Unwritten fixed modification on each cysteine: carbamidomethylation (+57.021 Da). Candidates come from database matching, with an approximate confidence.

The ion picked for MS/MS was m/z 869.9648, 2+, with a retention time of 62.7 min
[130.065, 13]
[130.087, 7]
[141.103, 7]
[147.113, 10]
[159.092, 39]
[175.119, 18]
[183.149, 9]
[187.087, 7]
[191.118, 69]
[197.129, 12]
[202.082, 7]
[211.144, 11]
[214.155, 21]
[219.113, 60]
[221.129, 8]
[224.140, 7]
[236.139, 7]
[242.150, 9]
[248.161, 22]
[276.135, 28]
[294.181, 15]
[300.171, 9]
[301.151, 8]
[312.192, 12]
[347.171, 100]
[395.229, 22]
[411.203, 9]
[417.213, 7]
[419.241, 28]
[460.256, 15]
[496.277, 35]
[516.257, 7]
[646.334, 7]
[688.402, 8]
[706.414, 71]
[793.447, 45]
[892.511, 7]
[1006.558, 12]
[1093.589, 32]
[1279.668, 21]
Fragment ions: 147.113: y1 | 248.161: y2 | 395.229: y3 | 496.277: y4 | 706.414: y6 | 793.447: y7 | 892.511: y8 | 1006.558: y9 | 1093.589: y10 | 1279.668: y11 | 219.113: b2 | 347.171: b3 | 460.256: b4 | 646.334: b5 | 130.087: y1-NH3 | 688.402: y6-H2O | 191.118: a2 | 183.149: internal PL-CO | 202.082: internal SN | 211.144: internal PL | 214.155: internal QL-CO | 242.150: internal QL | 276.135: internal FQ | 294.181: internal PLT-H2O | 300.171: internal LW | 301.151: internal SNV | 312.192: internal PLT | 159.092: Imm-W
First choice: AFQLWSNVSPLTFTK - 99%
PTMs: none
Calculated mass: 1737.9090 Da
Mass error: +3.5 ppm
Share of listed intensity explained: 85%
Protein: Interstitial collagenase (MMP1, Q9XSZ5)
Neutral mass: 1737.915 Da
Order not fixed by the main ion series: A1-F2, P10-L11

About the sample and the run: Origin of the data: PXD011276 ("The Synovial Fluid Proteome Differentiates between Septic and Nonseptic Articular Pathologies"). The sample was taken from Equus caballus. Sample details: material: synovial fluid; health: osteoarthritis; extract: ProteoMiner low-abundance protein enrichment, on-bead tryptic digest. Protease used: trypsin. Spectra from Q Exactive.